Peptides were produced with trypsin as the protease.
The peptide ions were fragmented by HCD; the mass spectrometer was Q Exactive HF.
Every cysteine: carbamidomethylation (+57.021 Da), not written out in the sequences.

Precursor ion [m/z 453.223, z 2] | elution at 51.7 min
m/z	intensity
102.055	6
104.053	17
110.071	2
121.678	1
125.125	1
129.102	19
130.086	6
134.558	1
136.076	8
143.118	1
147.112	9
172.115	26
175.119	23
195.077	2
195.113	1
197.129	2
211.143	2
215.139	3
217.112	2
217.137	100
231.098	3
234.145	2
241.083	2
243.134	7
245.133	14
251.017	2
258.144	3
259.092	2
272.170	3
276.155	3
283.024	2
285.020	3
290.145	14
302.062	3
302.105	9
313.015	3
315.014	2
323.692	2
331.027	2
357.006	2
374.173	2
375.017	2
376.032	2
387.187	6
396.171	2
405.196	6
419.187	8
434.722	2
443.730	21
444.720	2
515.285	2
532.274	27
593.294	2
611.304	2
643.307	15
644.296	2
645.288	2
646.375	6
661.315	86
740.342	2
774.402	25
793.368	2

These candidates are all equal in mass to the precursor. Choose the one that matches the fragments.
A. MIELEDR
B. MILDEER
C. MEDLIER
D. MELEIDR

Select A (MIELEDR). Ion matches (b and y): 8 for A, 4 for B, 2 for C and 5 for D.

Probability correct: 99%
Peak identities: 102.055 imm E; 104.053 imm M; 175.119 y1; 215.139 internal IE-CO; 217.137 a2; 243.134 internal IE; 245.133 b2; 290.145 y2; 374.173 b3; 419.187 y3; 532.274 y4; 643.307 y5-H2O; 644.296 y5-NH3; 661.315 y5; 774.402 y6